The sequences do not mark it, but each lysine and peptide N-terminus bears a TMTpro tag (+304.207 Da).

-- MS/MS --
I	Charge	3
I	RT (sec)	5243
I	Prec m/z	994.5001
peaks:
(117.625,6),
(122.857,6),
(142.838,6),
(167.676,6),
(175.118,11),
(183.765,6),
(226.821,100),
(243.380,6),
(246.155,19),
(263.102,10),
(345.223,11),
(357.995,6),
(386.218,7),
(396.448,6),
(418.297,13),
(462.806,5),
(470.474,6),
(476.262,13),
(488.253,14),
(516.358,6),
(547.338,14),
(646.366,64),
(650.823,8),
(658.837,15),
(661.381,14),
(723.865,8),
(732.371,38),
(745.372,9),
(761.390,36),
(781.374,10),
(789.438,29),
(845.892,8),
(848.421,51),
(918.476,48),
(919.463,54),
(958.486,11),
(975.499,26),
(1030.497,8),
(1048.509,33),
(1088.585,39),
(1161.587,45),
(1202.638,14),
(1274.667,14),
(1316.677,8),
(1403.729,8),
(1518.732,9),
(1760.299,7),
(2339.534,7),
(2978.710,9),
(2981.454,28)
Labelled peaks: 646.37 (y6); 919.46 (y9); 848.42 (y8); 918.48 (b5); 1161.59 (y11); 1088.59 (b7); 761.39 (y7); 1048.51 (y10); 789.44 (b4); 2981.45 (precursor); 975.50 (b6); 246.16 (y2); 1202.64 (b8); 661.38 (b3); 1274.67 (y12); 547.34 (b2); 476.26 (y4); 418.30 (b1); 958.49 (b6-NH3); 175.12 (y1); 345.22 (y3); 263.10 (int. FD); 1518.73 (y14); 1316.68 (b9); 1403.73 (y13); 1030.50 (y10-H2O)
Top hit: IENQEGLNNFDEILEASDGIMVAR
Assignment confidence: 99%
Mods: only the fixed ones | Theoretical neutral mass: 2980.4773 Da | Intensity explained: 67% | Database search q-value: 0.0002 | Measured neutral mass: 2980.478 Da

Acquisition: The peptides result from digestion with trypsin. Instrument = Orbitrap Fusion Lumos.